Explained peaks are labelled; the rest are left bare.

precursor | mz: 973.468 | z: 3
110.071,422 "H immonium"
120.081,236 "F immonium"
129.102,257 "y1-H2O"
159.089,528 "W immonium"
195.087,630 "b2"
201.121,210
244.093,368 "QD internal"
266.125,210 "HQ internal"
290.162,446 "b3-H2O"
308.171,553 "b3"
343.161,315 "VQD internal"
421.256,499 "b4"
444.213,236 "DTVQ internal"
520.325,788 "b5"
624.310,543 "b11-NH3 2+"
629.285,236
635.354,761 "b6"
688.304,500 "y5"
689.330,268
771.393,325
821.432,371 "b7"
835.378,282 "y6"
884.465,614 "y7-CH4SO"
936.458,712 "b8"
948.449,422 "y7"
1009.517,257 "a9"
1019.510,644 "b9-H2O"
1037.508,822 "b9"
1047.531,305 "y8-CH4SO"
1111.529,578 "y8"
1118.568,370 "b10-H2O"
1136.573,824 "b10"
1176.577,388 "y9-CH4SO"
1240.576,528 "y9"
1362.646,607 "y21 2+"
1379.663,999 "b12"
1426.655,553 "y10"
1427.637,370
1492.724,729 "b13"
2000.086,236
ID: HGIIVDWDTVQDIWEYLFHQEM[Oxidation]K
P(correct): 0.99
PTMs: oxidation on M22
Bonds covered: 16 of 22
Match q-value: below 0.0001
Protein: Actin-like protein 7A (ACTL7A, A0A8D1FNL3)
Measured neutral mass: 2917.382 Da

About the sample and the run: Source species: Sus scrofa domesticus. The sample: material: spermatozoa. Enzymatic digestion was performed using trypsin. Measured on TripleTOF 5600.